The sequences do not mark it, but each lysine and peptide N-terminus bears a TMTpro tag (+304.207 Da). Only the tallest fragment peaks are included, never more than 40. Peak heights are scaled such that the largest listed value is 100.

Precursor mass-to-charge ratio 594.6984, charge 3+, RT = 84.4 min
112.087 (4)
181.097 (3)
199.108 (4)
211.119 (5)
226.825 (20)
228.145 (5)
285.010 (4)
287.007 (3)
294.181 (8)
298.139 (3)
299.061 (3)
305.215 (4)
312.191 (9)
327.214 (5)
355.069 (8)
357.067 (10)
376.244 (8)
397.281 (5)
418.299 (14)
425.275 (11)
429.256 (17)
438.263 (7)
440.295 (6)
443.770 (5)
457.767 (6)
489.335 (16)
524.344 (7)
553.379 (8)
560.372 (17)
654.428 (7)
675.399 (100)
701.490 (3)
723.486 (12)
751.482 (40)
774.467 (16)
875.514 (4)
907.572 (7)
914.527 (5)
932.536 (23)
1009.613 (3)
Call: no peptide assigned

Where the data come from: The proteins had been digested by trypsin. Measured on Orbitrap Fusion Lumos.